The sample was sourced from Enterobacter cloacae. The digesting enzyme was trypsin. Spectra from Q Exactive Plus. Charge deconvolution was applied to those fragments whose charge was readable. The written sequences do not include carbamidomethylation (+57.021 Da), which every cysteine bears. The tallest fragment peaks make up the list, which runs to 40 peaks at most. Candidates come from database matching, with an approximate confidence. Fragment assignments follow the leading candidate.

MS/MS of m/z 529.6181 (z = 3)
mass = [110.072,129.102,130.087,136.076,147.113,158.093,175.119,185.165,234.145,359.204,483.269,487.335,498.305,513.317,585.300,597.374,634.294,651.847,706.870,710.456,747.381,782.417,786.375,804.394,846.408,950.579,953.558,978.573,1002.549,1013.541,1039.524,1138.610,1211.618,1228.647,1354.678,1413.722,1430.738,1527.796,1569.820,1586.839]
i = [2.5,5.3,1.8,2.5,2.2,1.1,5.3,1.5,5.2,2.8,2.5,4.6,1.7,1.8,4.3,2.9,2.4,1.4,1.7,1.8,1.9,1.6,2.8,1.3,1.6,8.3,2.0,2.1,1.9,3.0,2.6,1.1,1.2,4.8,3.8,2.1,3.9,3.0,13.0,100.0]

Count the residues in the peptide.
13 residues.

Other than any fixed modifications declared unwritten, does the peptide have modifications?
No, none to report.

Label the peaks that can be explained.
175.12  y1 +R
359.20  y3 +PS
585.30  y5 +PE
953.56  y8 +LVR
651.85  y11 2+ +YGE
1430.74  y12 +Q
634.29  b5
747.38  b6 +L
1002.55  b8 +VR
1228.65  b10 +PE
706.87  b12 2+ +PS
158.09  y1-NH3
1413.72  y12-NH3
1211.62  b10-NH3
1586.84  parent
136.08  immonium Y

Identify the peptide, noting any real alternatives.
RQYGELVRPEPSR
How sure: firm, 99%

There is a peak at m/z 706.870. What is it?
That's b12 2+ at m/z 706.870, in other words the first 12 residues (RQYGELVRPEPS), charge 2+.

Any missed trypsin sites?
Count: 1. Location: after R1.

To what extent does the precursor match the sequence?
The m/z should be 529.6181 in theory, so the error is 0.0 ppm.

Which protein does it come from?
ATP-dependent DNA helicase Rep (rep, A0A0X6PTY5), residues 616 to 628 (shared; other genes: 1).